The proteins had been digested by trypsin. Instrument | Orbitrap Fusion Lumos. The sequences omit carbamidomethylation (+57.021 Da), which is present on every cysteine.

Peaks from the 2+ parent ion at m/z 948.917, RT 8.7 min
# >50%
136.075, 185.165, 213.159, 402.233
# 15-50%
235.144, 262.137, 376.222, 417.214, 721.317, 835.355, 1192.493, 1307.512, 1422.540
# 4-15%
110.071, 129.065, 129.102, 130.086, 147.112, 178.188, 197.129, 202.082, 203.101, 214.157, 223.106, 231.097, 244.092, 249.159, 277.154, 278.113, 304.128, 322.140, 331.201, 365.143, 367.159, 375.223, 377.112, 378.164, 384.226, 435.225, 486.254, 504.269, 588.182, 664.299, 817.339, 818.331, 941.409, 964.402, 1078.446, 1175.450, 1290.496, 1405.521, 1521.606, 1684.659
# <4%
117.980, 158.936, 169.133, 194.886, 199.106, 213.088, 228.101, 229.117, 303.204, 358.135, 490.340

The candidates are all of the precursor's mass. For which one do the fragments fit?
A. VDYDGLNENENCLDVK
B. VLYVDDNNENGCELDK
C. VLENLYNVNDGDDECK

B, i.e. VLYVDDNNENGCELDK. Looking at matched b and y ions, we get 2 for A, 16 for B and 3 for C.

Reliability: 99%
Peak annotations: 136.075 (Imm-Y), 213.159 (b2), 185.165 (a2), 1422.540 (y12), 376.222 (b3), 262.137 (y2), 721.317 (y6), 835.355 (y7), 1192.493 (y10), 1307.512 (y11), 375.223 (y3), 129.102 (y1-H2O), 147.112 (y1), 277.154 (int LY), 504.269 (y4), 964.402 (y8), 1521.606 (y13), 1078.446 (y9), 249.159 (int LY-CO), 244.092 (int NE), 130.086 (y1-NH3), 664.299 (y5), 378.164 (int YVD), 486.254 (y4-H2O), 818.331 (y7-NH3), 1405.521 (y12-NH3), 1175.450 (y10-NH3), 1684.659 (y14), 1290.496 (y11-NH3), 358.135 (int NNE), 229.117 (int LD)